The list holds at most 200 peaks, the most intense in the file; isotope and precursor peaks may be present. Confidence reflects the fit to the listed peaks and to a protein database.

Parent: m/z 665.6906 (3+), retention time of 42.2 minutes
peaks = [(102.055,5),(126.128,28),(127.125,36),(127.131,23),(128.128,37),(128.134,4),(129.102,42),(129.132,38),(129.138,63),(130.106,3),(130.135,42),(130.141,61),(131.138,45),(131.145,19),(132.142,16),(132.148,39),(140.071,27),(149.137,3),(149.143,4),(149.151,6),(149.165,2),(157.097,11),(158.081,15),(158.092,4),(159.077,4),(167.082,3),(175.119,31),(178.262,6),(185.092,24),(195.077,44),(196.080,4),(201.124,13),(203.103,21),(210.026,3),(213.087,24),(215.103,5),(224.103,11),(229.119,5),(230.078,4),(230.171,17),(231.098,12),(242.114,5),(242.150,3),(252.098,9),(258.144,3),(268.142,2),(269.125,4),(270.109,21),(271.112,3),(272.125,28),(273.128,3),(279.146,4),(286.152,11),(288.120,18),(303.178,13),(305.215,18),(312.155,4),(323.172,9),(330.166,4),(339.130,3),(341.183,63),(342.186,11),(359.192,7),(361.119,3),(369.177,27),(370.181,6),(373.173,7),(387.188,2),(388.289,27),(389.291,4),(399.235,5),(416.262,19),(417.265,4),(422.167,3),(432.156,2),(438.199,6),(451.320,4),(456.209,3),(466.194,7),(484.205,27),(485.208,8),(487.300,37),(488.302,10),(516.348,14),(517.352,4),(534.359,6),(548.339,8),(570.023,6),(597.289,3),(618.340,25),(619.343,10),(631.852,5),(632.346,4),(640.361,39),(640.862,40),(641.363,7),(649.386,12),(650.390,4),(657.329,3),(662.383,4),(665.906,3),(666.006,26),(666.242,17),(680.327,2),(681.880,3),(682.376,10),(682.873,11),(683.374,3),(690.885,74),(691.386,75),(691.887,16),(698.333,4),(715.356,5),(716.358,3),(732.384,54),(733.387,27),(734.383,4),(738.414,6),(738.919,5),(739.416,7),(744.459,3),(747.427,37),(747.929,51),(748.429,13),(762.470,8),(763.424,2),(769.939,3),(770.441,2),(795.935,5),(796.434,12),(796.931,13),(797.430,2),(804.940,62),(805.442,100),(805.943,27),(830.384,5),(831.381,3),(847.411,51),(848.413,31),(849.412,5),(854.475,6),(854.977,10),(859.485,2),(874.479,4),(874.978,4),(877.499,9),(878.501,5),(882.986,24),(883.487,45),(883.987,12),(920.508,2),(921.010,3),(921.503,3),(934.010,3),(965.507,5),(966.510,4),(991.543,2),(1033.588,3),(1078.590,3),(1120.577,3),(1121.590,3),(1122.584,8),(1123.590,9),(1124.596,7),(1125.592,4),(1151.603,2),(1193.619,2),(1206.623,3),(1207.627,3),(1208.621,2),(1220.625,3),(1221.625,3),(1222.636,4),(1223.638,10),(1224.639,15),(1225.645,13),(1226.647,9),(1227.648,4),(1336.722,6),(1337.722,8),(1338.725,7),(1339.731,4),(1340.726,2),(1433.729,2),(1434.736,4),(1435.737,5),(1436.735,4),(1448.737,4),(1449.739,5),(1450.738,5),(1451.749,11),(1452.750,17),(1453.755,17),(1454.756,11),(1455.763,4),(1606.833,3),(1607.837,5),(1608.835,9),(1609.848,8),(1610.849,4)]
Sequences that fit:
1) ETGVDLTK[+304.2071]DNMALQR, very high, 99%
Calculated mass: 1994.0427 Da; Precursor mass error: +3.6 ppm; Matched intensity: 73%; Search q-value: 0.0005; Precursor neutral mass: 1994.050 Da; Order taken from the database: E1-T2
Interpreted peaks:
ion	m/z
y11^2+i	805.442
y9^2+i	691.386
y9^2	690.885
reporter	129.138
y11^2	804.940
reporter	130.141
y6	732.384
y10^2+i	747.929
y7	847.411
y13^2+i	883.487
reporter	131.138
int(GV-CO)	129.102
reporter	130.135
y8^2+i	640.862
y8^2	640.361
reporter	132.148
reporter	129.132
reporter	128.128
y10^2	747.427
y4	487.300
reporter	127.125
y1	175.119
y7+i	848.413
reporter	126.128
int(GVD)	272.125
b4-H2O	369.177
b5-H2O	484.205
y6+i	733.387
y11^2+2i	805.943
y5	618.340
y13^2	882.986
b2-H2O	213.087
reporter	127.131
b3-H2O	270.109
a2	203.103
reporter	131.145
y3	416.262
tag ion	305.215
b3	288.120
y9^2+2i	691.887
reporter	132.142
int(TK[+304.2071]-H2O)	516.348
y2	303.178
int(DL-CO)	201.124
y10^2+2i	748.429
y11-NH3^2+i	796.931
y11-NH3^2	796.434
y13^2+2i	883.987
b2	231.098
int(TK[+304.2071]D)	649.386
y2-NH3	286.152
y9-NH3^2+i	682.873
int(GV)	157.097
y12^2+i	854.977
y4+i	488.302
y9-NH3^2	682.376
y5+i	619.343
b5-H2O+i	485.208
int(DLTK[+304.2071])	762.470
int(K[+304.2071]D)	548.339
int(TGVD)	373.173
a4	359.192
y8^2+2i	641.363
int(TK[+304.2071])	534.359
b4-H2O+i	370.181
y12^2	854.475
int(DL)	229.119
y7-NH3	830.384
y11-H2O^2	795.935
int(VD)	215.103
y7+2i	849.412
y8-NH3^2	631.852
y6-NH3	715.356
y3-NH3	399.235
a1	102.055
int(TG)	159.077
int(DLT-H2O)	312.155
reporter	128.134
y3+i	417.265
int(DN)	230.078
y13-NH3^2	874.479
int(K[+304.2071]DN)	662.383
int(TK[+304.2071]-H2O)+i	517.352
b7-H2O	698.333
int(TK[+304.2071]D)+i	650.390
y13-NH3^2+i	874.978
int(DLT)	330.166
y1-NH3	158.092
int(TGV)	258.144
b3-H2O+i	271.112
int(LQ)	242.150
y9-H2O^2	681.880
y7-NH3+i	831.381
int(GV-CO)+i	130.106
b6-H2O	597.289
int(DNM)	361.119
y6-NH3+i	716.358
y9-NH3^2+2i	683.374
int(GVD)+i	273.128
y11-NH3^2+2i	797.430
b4	387.188
int(TK[+304.2071]DN)	763.424
int(DNMA)	432.156

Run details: Taxonomy: Mus musculus. Conditions of this sample: material: heart. Proteolysis was carried out with trypsin. Spectra were recorded on Orbitrap Fusion Lumos using HCD fragmentation.